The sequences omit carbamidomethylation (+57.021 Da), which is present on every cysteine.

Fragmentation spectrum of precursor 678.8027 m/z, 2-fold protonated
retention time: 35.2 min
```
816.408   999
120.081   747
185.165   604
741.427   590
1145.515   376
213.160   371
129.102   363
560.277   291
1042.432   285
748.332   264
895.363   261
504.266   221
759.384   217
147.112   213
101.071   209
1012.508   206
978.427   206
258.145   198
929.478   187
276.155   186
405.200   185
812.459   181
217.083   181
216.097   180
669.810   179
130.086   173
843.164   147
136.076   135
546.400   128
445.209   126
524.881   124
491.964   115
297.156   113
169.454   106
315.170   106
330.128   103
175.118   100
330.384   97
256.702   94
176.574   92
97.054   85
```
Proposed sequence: QSVFM(+15.99)EDVEEK - firm
Molecular formula: C57H89N13O23S
Organism: Paramecium tetraurelia
Precursor neutral mass: 1355.591 Da
Fragment annotation: {"101.071": "a1", "120.081": "imm F", "129.102": "y1-H2O", "130.086": "y1-NH3", "147.112": "y1", "216.097": "b2", "258.145": "y2-H2O", "276.155": "y2", "297.156": "b3-H2O", "315.170": "b3", "405.200": "y3", "445.209": "b4-NH3", "504.266": "y4", "669.810": "precursor-H2O 2+", "748.332": "y6", "895.363": "y7", "1042.432": "y8"}

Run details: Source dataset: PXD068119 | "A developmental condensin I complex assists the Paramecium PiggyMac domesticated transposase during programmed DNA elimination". Taxon: Paramecium tetraurelia. Protein cleavage by trypsin. What were the spectra measured on? timsTOF Pro 2.